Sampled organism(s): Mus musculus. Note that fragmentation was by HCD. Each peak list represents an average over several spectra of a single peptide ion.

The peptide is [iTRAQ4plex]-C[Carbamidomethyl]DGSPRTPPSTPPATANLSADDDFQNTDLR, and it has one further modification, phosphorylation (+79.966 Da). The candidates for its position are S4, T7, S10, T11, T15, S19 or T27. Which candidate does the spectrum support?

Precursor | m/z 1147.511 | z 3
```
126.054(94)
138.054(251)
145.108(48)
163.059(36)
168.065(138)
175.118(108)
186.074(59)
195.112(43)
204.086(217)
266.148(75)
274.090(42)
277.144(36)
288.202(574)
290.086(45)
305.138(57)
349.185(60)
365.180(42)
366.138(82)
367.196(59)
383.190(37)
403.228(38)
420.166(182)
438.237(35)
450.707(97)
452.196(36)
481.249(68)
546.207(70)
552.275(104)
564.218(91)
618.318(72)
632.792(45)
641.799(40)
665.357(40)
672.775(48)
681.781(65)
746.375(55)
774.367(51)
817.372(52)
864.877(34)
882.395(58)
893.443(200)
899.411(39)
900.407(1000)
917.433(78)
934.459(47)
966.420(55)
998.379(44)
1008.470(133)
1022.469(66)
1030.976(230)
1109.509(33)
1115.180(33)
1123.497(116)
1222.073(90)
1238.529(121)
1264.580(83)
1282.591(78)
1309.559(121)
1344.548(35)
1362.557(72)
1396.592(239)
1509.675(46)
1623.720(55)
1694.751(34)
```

Looking at b4+ at 564.218 and b6+ at 817.372, the match is with T7, not with S4. Placement on T7 fits b7+ at 998.379 and y23++ at 1222.073; placement on S10 does not. There is a fit between b7+ at 998.379 and y23++ at 1222.073 and T7, and none between b7+ at 998.379 and y23++ at 1222.073 and T11. The peptide is [iTRAQ4plex]-C[Carbamidomethyl]DGSPRT[Phospho]PPSTPPATANLSADDDFQNTDLR, with the modification on T7.

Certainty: good
Annotated peaks: 900.407 -> b7-H3PO4+, 288.202 -> y2+, 1396.592 -> y12+, 1030.976 -> y19++, 893.443 -> y7+, 420.166 -> b2+, 1008.470 -> y8+, 1309.559 -> y11+, 1238.529 -> y10+, 1123.497 -> y9+, 175.118 -> y1+, 552.275 -> int. PPATAN, 450.707 -> b7-H3PO4++, 564.218 -> b4+, 1222.073 -> y23++, 1282.591 -> b11-H3PO4+, 917.433 -> b17-H3PO4++, 266.148 -> int. PPA, 1362.557 -> b11-H2O+, 618.318 -> y5+, 546.207 -> b4-H2O+, 1022.469 -> y19-NH3++, 681.781 -> b11-H2O++, 367.196 -> int. TPPA, 305.138 -> b1+, 1623.720 -> y14+, 746.375 -> y6+, 966.420 -> b17++, 817.372 -> b6+, 774.367 -> b14-H3PO4++, 145.108 -> cleaved tag, 1509.675 -> y13+, 998.379 -> b7+, 195.112 -> int. PP, 365.180 -> y6-NH3++, 641.799 -> b11-H3PO4++, 403.228 -> y3+, 383.190 -> int. PPST, 277.144 -> a1+, 438.237 -> int. PPATA, 864.877 -> b15-H2O++, 1694.751 -> y15+